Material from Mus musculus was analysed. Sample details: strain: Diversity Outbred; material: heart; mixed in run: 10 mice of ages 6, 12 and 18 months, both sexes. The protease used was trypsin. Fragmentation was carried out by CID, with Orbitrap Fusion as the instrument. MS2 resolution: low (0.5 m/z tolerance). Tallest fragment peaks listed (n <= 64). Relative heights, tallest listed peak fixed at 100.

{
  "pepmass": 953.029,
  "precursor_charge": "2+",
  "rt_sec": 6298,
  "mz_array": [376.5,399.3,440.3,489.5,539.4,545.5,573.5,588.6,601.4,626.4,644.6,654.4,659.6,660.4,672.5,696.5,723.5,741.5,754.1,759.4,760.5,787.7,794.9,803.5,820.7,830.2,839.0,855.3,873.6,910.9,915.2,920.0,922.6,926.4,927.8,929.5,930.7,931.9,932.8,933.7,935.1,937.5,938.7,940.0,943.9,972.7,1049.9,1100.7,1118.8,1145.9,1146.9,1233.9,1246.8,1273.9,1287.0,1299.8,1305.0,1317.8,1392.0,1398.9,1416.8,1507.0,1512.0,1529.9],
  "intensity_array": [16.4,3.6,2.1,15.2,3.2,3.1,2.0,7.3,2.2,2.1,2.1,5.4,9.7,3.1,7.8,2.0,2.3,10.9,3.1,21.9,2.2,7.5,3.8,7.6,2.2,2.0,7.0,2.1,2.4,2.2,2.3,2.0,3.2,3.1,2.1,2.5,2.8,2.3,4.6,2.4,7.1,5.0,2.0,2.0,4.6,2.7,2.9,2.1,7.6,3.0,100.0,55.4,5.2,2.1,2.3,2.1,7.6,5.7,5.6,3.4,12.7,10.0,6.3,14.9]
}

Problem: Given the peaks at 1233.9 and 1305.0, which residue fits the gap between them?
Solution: Observed 71.1, residue mass 71.0, matched to alanine (A).

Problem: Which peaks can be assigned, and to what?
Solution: y1 = 376.5; b4 = 399.3; y2 = 489.5; a6 = 573.5; y3 = 588.6; b6 = 601.4; b7-H2O = 654.4; y4 = 659.6; y4 13C = 660.4; b7 = 672.5; b8-H2O = 741.5; y12(2+) = 754.1; b8 = 759.4; b8 13C = 760.5; y5 = 787.7; y6-H2O = 932.8; y7 = 1049.9; b11-H2O = 1100.7; b11 = 1118.8; y8 = 1146.9; y9 = 1233.9; b12 = 1246.8; y10-H2O = 1287.0; b13-H2O = 1299.8; y10 = 1305.0; b13 = 1317.8; y11 = 1392.0; b14-H2O = 1398.9; b14 = 1416.8; y12 = 1507.0; b15-H2O = 1512.0; b15 = 1529.9

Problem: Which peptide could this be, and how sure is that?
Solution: DLAVDSASPVYQAVIK[TMT6plex]
Probability correct: 0.99
Lower-ranked matches: none found

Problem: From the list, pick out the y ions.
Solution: y1, y2, y3, y4, y5, y7, y8, y9, y10, y11 and y12.